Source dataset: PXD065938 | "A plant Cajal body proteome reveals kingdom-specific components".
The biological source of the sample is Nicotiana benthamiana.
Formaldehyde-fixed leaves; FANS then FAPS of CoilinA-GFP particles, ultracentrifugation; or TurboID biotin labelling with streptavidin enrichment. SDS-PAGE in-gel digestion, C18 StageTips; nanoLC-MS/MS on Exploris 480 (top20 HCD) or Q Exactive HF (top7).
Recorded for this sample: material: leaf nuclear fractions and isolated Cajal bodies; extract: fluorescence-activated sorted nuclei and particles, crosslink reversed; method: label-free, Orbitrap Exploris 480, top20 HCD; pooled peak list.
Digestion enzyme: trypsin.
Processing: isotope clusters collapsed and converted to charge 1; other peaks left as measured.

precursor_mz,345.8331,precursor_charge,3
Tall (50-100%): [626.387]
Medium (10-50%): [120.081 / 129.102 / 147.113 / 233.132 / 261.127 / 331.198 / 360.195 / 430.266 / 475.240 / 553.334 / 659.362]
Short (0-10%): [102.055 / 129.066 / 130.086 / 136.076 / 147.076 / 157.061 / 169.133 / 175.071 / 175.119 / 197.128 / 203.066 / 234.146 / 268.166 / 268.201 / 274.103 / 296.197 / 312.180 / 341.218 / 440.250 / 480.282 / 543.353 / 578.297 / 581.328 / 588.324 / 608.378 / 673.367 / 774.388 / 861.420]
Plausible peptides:
* SSSDALYHR [firm, 99%]
Formula: C43H66N14O16
Calculated mass: 1034.4781 Da
Mass error: -0.6 ppm
Intensity explained: 18%
Backbone bonds with an ion: 7 of 8
Precursor neutral mass: 1034.477 Da
Order not shown by the fragments: none
Peak annotations: 175.12 -> y1, 312.18 -> y2, 475.24 -> y3, 588.32 -> y4, 659.36 -> y5, 774.39 -> y6, 861.42 -> y7, 175.07 -> b2, 157.06 -> b2-H2O, 147.08 -> a2, 136.08 -> imm. Y